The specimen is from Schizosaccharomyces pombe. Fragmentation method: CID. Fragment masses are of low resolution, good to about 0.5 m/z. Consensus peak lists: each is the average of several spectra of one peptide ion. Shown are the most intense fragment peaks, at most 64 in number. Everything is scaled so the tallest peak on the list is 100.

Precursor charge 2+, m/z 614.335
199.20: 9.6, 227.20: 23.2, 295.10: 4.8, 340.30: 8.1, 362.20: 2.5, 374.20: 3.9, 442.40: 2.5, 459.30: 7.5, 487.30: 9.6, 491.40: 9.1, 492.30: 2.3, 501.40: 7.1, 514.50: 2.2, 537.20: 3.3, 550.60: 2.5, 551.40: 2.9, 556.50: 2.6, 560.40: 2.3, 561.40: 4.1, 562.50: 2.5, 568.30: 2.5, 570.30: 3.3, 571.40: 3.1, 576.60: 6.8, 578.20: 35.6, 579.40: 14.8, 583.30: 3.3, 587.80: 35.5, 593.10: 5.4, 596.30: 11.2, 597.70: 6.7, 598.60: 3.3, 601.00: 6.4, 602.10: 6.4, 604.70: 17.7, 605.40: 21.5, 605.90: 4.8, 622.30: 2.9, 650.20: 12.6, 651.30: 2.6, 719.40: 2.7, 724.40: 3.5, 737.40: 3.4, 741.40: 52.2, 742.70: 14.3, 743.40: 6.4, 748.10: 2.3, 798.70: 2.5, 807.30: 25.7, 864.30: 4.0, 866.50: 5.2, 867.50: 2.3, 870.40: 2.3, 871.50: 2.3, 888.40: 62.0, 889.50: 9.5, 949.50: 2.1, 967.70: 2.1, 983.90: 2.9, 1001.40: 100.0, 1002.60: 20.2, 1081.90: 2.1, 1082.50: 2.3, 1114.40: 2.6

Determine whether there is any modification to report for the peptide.
None.

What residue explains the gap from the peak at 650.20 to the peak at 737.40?
That is a gap of 87.20, so it matches serine (S) (residue mass 87.03).

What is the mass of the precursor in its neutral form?
1226.655 Da; that is (m/z − 1.00728) times 2.

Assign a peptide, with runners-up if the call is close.
1. ILLFYSETNK (high)

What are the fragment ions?
199.20  a2
227.20  b2
340.30  b3
362.20  y3
459.30  a4
487.30  b4
491.40  y4
492.30  y4 iso1
560.40  y5-H2O
578.20  y5
605.40  p-H2O^2+
650.20  b5
651.30  b5 iso1
719.40  b6-H2O
724.40  y6-NH3
737.40  b6
741.40  y6
866.50  b7
867.50  b7 iso1
870.40  y7-H2O
888.40  y7
889.50  y7 iso1
949.50  b8-H2O
967.70  b8
1001.40  y8
1002.60  y8 iso1

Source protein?
GTPase-activating protein gyp2 (gyp2, O94711), residues 287 to 296.

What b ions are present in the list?
b2, b3, b4, b5, b6, b7 and b8.